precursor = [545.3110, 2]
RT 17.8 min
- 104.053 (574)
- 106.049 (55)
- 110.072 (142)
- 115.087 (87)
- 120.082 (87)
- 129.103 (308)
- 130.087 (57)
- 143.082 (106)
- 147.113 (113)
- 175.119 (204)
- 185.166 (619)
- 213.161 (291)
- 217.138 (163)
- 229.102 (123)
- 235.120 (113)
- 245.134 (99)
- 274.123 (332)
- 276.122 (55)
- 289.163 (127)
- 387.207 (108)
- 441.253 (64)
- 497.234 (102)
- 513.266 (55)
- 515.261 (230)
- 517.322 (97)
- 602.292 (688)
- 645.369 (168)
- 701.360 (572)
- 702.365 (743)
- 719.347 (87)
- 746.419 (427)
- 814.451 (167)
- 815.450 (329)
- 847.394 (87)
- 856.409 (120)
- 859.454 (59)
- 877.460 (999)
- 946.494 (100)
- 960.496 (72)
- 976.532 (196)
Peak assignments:
175.119,y1 +R
645.369,y5
746.419,y6 +T
877.460,y7 +M
976.532,y8 +V
213.161,b2 +IV
701.360,b6
859.454,y7-H2O
185.166,a2
104.053,M immonium
Ranked matches: {"IVMTQQTLR": "secure, 99%"}
Molecular formula: C46H84N14O14S
Calculated mass: 1088.6012 Da
Matched intensity: 45%
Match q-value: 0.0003
Residues whose order the peaks leave open: T7-L8
Another precursor seems to contribute: AAMLVSPENR (2+), giving b2 143.082, b3 274.123, y2 289.163, b4 387.207, y4 515.261, y5 602.292, y7 814.451

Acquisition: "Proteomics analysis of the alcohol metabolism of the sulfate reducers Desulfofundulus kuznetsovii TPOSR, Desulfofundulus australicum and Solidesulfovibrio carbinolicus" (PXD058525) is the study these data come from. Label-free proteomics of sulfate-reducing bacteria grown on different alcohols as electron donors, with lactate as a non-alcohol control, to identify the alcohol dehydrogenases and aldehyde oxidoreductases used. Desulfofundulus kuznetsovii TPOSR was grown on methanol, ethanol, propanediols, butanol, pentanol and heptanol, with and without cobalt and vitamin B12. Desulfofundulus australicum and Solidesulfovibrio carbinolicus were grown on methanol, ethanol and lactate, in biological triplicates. The sample: material: cells; genotype: wild type; treatment: electron donor: methanol; dose: 20 mM; medium: sulfate basal medium with cobalt and vitamin B12; time: mid-exponential phase. Peptides were produced with trypsin as the protease. Instrument: Orbitrap Exploris 480 (fragmentation by HCD).